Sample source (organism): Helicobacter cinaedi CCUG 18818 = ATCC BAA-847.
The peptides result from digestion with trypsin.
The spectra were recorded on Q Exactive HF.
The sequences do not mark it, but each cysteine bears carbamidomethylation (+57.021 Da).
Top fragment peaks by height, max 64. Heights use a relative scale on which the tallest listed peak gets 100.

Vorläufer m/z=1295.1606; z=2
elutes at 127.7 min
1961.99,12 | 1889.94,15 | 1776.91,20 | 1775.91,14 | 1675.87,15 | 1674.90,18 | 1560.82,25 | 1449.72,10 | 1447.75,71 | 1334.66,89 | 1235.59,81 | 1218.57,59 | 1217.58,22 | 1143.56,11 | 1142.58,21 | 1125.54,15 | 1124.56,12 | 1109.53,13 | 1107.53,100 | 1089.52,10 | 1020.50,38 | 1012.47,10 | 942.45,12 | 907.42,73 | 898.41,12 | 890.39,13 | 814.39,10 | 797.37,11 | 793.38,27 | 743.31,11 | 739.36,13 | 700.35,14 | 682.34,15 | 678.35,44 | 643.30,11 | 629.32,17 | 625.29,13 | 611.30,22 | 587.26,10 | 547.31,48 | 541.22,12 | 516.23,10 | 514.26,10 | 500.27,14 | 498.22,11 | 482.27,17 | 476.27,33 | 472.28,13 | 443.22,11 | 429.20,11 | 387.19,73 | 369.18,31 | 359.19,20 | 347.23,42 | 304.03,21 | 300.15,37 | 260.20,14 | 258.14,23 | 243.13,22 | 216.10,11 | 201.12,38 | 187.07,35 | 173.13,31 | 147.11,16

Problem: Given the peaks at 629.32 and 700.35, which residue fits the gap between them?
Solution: The spacing of 71.03 matches alanine (A), whose residue mass is 71.04.

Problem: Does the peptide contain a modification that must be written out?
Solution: No modification to report.

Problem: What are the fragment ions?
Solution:
147.11  y1 +K
260.20  y2 +I
347.23  y3 +S
476.27  y4 +E
547.31  y5 +A
678.35  y6 +M
793.38  y7 +D
907.42  y8 +N
1020.50  y9 +I
1107.53  y10 +S
1235.59  y11 +Q
1334.66  y12 +V
1447.75  y13 +L
1560.82  y14 +L
1775.91  y16 +TN
1889.94  y17 +N
201.12  b2 +SL
258.14  b3 +G
387.19  b4 +E
500.27  b5 +I
629.32  b6 +E
700.35  b7 +A
814.39  b8 +N
1142.58  b11 +TNL
890.39  y8-NH3
1089.52  y10-H2O
1217.58  y11-H2O
1218.57  y11-NH3
369.18  b4-H2O
482.27  b5-H2O
611.30  b6-H2O
682.34  b7-H2O
797.37  b8-NH3
898.41  b9-NH3
1012.47  b10-NH3
1124.56  b11-H2O
1125.54  b11-NH3
173.13  a2
359.19  a4
472.28  a5
187.07  int(GE)
216.10  int(NT)
243.13  int(EI)
300.15  int(LGE)
429.20  int(GEIE)
443.22  int(NTNL)
1776.91  y16 iso1

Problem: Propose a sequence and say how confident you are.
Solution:
- SLGEIEANTNLLVQSINDMAESIK (very strong)

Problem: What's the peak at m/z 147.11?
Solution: That's y1 at m/z 147.11, in other words the last residue (K), charge 1+.

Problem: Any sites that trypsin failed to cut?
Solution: No.

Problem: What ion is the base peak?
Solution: The peak at m/z 1107.53 is the ion y10, which here means the last 10 residues (SINDMAESIK), charge 1+.

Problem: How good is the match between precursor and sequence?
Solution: m/z (calc) = 1295.1575; error = +2.4 ppm.